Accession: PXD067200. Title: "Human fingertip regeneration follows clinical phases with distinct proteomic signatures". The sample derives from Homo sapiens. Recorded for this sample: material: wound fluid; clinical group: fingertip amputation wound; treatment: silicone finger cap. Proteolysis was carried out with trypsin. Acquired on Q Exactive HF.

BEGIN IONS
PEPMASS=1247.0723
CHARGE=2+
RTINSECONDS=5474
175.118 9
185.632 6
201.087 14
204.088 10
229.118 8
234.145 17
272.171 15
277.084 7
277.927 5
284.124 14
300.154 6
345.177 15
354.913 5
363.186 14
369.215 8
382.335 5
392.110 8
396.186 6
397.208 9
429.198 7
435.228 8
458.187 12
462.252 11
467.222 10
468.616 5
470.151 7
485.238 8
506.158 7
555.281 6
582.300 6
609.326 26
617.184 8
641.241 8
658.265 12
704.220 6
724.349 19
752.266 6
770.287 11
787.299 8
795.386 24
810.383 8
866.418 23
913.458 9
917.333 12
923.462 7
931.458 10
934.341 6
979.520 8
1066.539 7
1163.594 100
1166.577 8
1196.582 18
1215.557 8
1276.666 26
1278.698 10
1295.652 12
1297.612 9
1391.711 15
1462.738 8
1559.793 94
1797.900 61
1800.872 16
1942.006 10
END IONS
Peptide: AEVENDEM[Oxidation]PADLPSLAADFVESK
Confidence: 99%
Modified residues: oxidation on M8 | Formula: C106H165N25O42S | Calculated monoisotopic mass: 2492.1265 Da | Explained intensity: 63% | Cleavages seen: 19 of 22 | Source protein: Albumin (ALB, P02768) | Species: Homo sapiens | Termini: one end was not made by the enzyme | Order not fixed by the main ion series: A1-E2, N5-D6, S22-K23
Identified fragments:
mz,ion
1163.594,y11
1559.793,y15
1276.666,y12
609.326,y5
795.386,y7
866.418,y8
724.349,y6
234.145,y2
345.177,y3-18
1391.711,y13
284.124,PAD internal
201.087,b2
363.186,y3
658.265,b6
458.187,VEND internal
462.252,y4
770.287,b7-17
397.208,PADL internal
641.241,b6-17
369.215,PSLA internal
229.118,EV internal
1462.738,y14
392.110,DEM[Oxidation] internal
979.520,y9
787.299,b7
506.158,NDEM[Oxidation] internal
1066.539,y10
277.084,EM[Oxidation] internal
429.198,b4
934.341,b8
300.154,b3
582.300,y11^2+